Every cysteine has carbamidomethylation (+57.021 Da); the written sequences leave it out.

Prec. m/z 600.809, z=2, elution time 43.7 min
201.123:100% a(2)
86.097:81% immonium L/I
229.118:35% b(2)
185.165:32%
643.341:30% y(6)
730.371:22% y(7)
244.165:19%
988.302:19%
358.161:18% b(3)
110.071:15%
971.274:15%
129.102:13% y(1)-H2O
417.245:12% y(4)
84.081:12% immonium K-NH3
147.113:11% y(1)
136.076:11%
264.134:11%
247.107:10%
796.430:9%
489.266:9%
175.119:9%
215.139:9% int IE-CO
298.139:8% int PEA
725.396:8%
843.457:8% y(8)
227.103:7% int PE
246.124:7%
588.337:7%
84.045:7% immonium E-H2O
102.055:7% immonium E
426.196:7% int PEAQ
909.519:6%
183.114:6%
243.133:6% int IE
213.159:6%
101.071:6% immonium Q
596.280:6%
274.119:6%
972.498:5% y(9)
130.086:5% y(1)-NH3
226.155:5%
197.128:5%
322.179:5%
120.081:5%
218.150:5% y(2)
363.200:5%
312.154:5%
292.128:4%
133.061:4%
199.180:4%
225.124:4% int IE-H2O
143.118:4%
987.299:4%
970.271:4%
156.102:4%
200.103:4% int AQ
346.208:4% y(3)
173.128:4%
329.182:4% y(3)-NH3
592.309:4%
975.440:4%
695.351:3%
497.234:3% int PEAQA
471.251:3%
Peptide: DIELSPEAQAK (prob. 0.99)
PTMs: none
Theoretical neutral mass: 1199.6034 Da
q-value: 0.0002
Precursor neutral mass: 1199.603 Da

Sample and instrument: The specimen is from Homo sapiens. The sample was digested using trypsin. These are HCD spectra acquired on Q Exactive HF.